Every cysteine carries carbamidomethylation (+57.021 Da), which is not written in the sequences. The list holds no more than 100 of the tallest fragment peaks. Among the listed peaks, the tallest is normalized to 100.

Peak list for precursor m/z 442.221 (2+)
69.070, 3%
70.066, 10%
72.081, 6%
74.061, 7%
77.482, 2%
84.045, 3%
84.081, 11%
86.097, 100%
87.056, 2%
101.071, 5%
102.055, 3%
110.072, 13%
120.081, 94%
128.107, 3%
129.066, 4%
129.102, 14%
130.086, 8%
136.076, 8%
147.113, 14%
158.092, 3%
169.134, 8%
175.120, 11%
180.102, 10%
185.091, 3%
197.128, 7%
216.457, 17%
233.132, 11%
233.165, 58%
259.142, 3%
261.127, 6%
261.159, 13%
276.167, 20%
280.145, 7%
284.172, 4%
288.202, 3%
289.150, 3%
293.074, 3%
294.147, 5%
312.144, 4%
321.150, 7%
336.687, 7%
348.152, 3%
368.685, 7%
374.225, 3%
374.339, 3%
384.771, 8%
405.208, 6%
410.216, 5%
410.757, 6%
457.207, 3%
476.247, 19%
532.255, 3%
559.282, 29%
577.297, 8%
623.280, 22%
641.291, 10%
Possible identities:
1) FLM[Oxidation]AETR (confident, 99%)
PTMs: oxidation on M3
Molecular formula: C38H62N10O12S
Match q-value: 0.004
Precursor neutral mass: 882.427 Da
Order taken from the database: none
Fragment ions: 74.06 is Imm-T, 84.05 is Imm-E-H2O, 86.10 is Imm-L/I, 102.06 is Imm-E, 120.08 is Imm-F, 158.09 is y1-NH3, 175.12 is y1, 233.13 is int(LM[Oxidation]-CO), 233.17 is a2, 259.14 is y2-NH3, 261.13 is int(LM[Oxidation]), 261.16 is b2, 276.17 is y2, 280.15 is y5-CH4SO++, 312.14 is y5++, 336.69 is y6-CH4SO++, 368.69 is y6++, 405.21 is y3, 476.25 is y4, 559.28 is y5-CH4SO, 623.28 is y5

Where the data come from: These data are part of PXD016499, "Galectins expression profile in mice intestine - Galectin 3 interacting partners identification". The sample derives from Mus musculus. The sample: strain: C57BL/6; material: jejunum enterocytes. Protease for the digest: trypsin. MS/MS fragmentation: HCD.